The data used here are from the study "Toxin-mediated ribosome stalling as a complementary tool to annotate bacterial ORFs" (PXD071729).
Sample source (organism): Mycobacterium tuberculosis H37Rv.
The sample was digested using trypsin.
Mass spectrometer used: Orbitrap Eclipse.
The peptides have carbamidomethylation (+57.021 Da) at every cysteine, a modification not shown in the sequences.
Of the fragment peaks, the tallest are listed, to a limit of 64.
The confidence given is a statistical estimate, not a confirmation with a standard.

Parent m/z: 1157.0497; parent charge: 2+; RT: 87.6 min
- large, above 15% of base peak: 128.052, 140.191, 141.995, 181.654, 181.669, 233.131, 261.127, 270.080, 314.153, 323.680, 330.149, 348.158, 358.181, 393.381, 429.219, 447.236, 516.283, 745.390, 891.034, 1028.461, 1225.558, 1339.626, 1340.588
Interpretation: M[Oxidation]LSVVPLM[Oxidation]AGGGMYETGAGGSAPK
ID confidence: fairly confident, 85%
Other candidates: M[Oxidation]LSVVPLMAGGGM[Oxidation]YETGAGGSAPK, doubtful, 5%
Modifications: oxidation on M1 and oxidation on M8 | Calculated mass: 2312.0851 Da | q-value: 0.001 | From protein: Isocitrate dehydrogenase [NADP] 2 (icd-2, O53611) | Residues: 568-591 | Taxon: Mycobacterium tuberculosis | Measured neutral mass: 2312.085 Da
Interpreted peaks under the best match: 233.131: a2 | 261.127: b2 | 330.149: b3-H2O | 348.158: b3 | 358.181: int(PLM[Oxidation]) | 429.219: b4-H2O | 447.236: b4 | 516.283: y6 | 745.390: y9 | 1225.558: y13 | 1339.626: y15